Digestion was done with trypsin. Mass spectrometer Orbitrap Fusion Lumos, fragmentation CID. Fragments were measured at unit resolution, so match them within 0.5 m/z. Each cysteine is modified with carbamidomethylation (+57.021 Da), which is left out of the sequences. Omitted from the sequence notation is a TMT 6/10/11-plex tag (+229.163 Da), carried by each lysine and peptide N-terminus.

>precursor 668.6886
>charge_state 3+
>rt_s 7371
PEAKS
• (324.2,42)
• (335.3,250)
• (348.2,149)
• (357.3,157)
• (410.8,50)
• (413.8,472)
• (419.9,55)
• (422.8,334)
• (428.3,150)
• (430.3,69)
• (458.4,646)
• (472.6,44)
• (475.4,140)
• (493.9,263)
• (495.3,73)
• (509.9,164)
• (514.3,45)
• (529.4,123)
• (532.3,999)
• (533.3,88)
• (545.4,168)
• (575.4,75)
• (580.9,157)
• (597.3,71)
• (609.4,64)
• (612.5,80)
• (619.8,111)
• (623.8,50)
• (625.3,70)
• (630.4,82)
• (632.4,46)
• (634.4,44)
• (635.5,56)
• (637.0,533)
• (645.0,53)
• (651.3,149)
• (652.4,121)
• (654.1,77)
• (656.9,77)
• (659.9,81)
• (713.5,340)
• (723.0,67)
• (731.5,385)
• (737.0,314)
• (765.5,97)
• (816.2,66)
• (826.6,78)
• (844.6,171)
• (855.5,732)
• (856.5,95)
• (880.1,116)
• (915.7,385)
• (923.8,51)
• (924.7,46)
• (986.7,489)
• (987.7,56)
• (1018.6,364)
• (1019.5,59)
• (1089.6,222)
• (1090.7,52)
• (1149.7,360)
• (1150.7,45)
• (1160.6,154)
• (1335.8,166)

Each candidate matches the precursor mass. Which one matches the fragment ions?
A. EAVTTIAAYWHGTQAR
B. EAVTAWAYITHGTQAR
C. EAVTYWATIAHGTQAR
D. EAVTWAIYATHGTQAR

Answer: A, EAVTTIAAYWHGTQAR. b and y ions that find a matching peak: 25 for A, 13 for B, 12 for C and 12 for D.

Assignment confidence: very strong
Peak assignments: y6^2+ = 335.3; y3-NH3 = 357.3; b6^2+ = 422.8; y7^2+ = 428.3; b2 = 430.3; y4 = 475.4; b8^2+ = 493.9; y8^2+ = 509.9; y5-H2O = 514.3; b3 = 529.4; y5 = 532.3; y5 M+1 = 533.3; y9^2+ = 545.4; b9^2+ = 575.4; y10^2+ = 580.9; b4-H2O = 612.5; b4 = 630.4; b5-H2O = 713.5; b5 = 731.5; b11^2+ = 737.0; b12^2+ = 765.5; b13^2+ = 816.2; b6-H2O = 826.6; b6 = 844.6; y7 = 855.5; y7 M+1 = 856.5; b14^2+ = 880.1; b7 or b15^2+ = 915.7; b8 = 986.7; b8 M+1 = 987.7; y8 = 1018.6; y8 M+1 = 1019.5; y9 = 1089.6; y9 M+1 = 1090.7; b9 = 1149.7; b9 M+1 = 1150.7; y10 = 1160.6; b10 = 1335.8